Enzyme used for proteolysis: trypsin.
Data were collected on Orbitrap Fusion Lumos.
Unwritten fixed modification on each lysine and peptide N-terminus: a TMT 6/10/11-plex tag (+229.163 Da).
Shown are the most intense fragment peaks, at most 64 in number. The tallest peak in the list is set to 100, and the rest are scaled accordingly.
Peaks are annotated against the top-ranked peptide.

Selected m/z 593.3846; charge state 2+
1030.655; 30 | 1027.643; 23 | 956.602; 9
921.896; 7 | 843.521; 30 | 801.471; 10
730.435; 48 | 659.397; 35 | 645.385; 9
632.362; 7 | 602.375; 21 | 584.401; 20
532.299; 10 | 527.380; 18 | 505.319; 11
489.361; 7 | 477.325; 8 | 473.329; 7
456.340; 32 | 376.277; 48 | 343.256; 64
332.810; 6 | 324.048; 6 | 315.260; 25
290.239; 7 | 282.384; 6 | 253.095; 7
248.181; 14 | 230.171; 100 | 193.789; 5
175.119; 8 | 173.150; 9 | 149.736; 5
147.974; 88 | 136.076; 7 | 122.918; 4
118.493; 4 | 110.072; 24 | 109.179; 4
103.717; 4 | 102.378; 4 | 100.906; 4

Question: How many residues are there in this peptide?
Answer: Number of residues: 7.

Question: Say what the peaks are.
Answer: 376.277 y(1) +K; 505.319 y(2) +E; 602.375 y(3) +P; 659.397 y(4) +G; 730.435 y(5) +A; 843.521 y(6) +I; 343.256 b(1) +L; 456.340 b(2) +I; 527.380 b(3) +A; 584.401 b(4) +G; 315.260 a(1); 230.171 tag ion

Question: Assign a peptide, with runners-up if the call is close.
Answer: LIAGPEK
Posterior probability: 99%

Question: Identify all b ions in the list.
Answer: b1, b2, b3 and b4.

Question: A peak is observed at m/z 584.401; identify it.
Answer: The peak at m/z 584.401 is b(4): the first 4 residues (LIAG), charge 1+.

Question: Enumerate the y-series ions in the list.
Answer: y1, y2, y3, y4, y5 and y6.

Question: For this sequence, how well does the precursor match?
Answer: m/z (calc) = 593.3840; error = +1.0 ppm.